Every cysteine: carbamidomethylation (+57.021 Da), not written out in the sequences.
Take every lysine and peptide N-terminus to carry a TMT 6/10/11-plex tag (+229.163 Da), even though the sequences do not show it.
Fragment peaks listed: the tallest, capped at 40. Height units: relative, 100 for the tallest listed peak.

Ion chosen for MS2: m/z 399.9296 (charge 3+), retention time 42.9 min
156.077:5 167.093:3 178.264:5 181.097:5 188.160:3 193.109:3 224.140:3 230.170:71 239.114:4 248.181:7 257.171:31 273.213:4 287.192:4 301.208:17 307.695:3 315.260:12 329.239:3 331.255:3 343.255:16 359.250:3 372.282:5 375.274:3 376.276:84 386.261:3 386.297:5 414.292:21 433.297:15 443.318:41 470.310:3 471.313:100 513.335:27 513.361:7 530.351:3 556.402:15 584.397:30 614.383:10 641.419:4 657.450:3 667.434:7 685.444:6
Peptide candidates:
1. IGALTHK (high)
Modifications: only the fixed ones
Monoisotopic mass: 1196.7647 Da
Share of listed intensity explained: 79%
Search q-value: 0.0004
Order taken from the database: G2-A3
Interpreted peaks: 376.28 (y1); 513.34 (y2); 257.17 (y2 2+); 614.38 (y3); 307.70 (y3 2+); 343.26 (b1); 471.31 (b3); 584.40 (b4); 685.44 (b5); 359.25 (y1-NH3); 667.43 (b5-H2O); 315.26 (a1); 372.28 (a2); 443.32 (a3); 556.40 (a4); 657.45 (a5); 239.11 (int TH); 230.17 (tag ion)

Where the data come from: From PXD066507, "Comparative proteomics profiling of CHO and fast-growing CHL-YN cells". Sample source (organism): Cricetulus griseus. Recorded for this sample: tmt channels: CHO-K1-IgG cells, CHL-YN-IgG cells, lung tissue (triplicates); fraction: 24. The peptides result from digestion with trypsin. Instrument used: Orbitrap Fusion Lumos. Fragmentation used: HCD.